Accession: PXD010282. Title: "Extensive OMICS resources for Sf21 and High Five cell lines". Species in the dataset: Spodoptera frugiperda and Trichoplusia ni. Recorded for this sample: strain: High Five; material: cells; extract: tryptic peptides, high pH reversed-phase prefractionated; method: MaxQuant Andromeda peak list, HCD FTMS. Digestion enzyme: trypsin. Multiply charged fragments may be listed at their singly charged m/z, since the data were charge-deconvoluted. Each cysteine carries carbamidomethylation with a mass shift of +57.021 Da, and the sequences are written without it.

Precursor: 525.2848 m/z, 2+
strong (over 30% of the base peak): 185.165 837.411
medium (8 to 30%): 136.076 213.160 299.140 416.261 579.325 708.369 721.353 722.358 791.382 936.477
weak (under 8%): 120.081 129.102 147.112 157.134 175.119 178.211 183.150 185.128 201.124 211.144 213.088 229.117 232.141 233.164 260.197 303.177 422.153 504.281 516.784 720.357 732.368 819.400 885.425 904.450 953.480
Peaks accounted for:
imm. Y 136.076
LA-CO internal 157.134
y1 175.119
LA internal 185.128
a2 185.165
VE-CO internal 201.124
b2 213.160
VE internal 229.117
y2 232.141
y3 303.177
y4 416.261
EEY internal 422.153
y5 579.325
y6 708.369
y7-H2O 819.400
y7 837.411
y8 936.477
Suggested sequence: LVEEYLAGR
Match confidence: 0.99
Other possibilities: none
Monoisotopic mass: 1048.5553 Da
Share of listed intensity explained: 76%
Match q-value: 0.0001
Organism: Trichoplusia ni
Precursor neutral mass: 1048.555 Da
Order not fixed by the main ion series: none